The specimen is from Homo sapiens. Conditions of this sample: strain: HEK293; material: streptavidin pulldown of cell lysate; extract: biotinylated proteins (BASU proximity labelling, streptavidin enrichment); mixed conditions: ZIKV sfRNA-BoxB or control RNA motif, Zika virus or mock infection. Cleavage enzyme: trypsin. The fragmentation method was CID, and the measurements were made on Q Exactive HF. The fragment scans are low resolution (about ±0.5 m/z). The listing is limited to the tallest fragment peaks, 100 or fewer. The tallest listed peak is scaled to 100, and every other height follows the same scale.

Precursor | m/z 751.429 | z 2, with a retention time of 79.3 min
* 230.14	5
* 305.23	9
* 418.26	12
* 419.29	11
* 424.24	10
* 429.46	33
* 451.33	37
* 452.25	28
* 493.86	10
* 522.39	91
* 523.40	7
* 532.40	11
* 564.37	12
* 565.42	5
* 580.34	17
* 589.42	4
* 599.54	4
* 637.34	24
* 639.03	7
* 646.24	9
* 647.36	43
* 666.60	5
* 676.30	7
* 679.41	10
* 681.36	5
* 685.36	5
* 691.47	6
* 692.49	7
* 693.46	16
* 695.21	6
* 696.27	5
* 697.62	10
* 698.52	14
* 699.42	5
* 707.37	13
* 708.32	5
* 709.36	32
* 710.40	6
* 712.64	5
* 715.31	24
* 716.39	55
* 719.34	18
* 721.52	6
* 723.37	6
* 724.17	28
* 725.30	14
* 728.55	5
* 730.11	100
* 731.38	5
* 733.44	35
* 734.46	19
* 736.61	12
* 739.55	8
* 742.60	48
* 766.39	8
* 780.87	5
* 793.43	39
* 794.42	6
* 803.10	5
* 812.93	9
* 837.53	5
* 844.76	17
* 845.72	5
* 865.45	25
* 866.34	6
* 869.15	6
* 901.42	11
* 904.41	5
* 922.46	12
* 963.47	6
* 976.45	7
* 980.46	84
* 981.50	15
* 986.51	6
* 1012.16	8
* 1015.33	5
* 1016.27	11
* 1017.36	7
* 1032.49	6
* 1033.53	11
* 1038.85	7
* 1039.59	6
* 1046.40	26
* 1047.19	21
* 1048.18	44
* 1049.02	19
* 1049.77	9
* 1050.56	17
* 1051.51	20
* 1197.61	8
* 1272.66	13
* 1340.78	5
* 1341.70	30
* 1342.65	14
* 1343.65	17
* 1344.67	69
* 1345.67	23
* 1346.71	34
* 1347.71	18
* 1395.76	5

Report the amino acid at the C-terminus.
Lysine (K).

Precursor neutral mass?
Applying (m/z − 1.00728) × 2 yields 1500.843 Da.

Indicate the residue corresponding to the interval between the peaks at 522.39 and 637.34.
A residue mass of 115.03, that of aspartate (D), matches the observed gap of 114.95.

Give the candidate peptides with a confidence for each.
- (tmtpro)-FQEGVDAK(tmtpro) - 99%

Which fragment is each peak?
a1 424.24, y1 451.33, b1 452.25, y2 522.39, y2 M+1 523.40, b2 580.34, y3 637.34, a3 681.36, b3-H2O 691.47, b3 709.36, b3 M+1 710.40, p-H2O 2+ 742.60, b4 766.39, y5 793.43, y5 M+1 794.42, a5 837.53, b5 865.45, b5 M+1 866.34, y6-H2O 904.41, y6 922.46, b6-NH3 963.47, b6 980.46, b6 M+1 981.50, y7-H2O 1032.49, b7-H2O or y7-NH3 1033.53, y7 1050.56, b7 1051.51

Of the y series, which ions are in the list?
y1, y2, y3, y5, y6 and y7.